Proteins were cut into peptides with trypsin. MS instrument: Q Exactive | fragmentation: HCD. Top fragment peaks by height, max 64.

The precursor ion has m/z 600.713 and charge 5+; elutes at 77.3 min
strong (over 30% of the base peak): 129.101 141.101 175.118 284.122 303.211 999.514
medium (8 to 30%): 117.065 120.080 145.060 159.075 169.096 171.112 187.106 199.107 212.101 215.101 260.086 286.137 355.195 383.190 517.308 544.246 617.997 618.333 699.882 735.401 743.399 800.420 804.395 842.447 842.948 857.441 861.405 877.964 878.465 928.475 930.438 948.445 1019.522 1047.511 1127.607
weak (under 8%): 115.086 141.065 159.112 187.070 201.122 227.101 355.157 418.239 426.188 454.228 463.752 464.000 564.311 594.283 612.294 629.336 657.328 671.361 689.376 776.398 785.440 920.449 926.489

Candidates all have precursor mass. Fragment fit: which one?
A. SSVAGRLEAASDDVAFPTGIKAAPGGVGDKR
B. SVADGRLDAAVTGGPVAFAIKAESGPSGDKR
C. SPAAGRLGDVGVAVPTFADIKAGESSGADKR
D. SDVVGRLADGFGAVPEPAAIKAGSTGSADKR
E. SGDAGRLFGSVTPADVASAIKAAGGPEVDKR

The answer is SGDAGRLFGSVTPADVASAIKAAGGPEVDKR, option E. Matched b and y ions stand at 6 for A, 7 for B, 4 for C, 4 for D and 24 for E.

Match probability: 99%
Peak assignments:
175.118,y(1)
303.211,y(2)
418.239,y(3)
517.308,y(4)
743.399,y(6)
800.420,y(7)
857.441,y(8)
928.475,y(9)
999.514,y(10)
1127.607,y(11)
564.311,y(11)++
699.882,y(14)++
735.401,y(15)++
842.447,y(17)++
877.964,y(18)++
926.489,y(19)++
617.997,y(19)+++
145.060,b(2)
260.086,b(3)
544.246,b(6)
657.328,b(7)
804.395,b(8)
948.445,b(10)
1047.511,b(11)
930.438,b(10)-H2O
117.065,a(2)
629.336,a(7)
776.398,a(8)
920.449,a(10)
1019.522,a(11)
141.065,AS-H2O internal
141.101,PA-CO internal
159.075,AS internal
159.112,SV-CO internal
169.096,PA internal
171.112,VA internal
187.070,DA internal
187.106,SV internal
199.107,TP internal
201.122,VT internal
212.101,GGP internal
215.101,DV internal
227.101,PE internal
284.122,PAD internal
286.137,ADV internal
383.190,PADV internal
454.228,PADVA internal
120.080,imm(F)
618.333,y(19)+++ isotope
842.948,y(17)++ isotope
878.465,y(18)++ isotope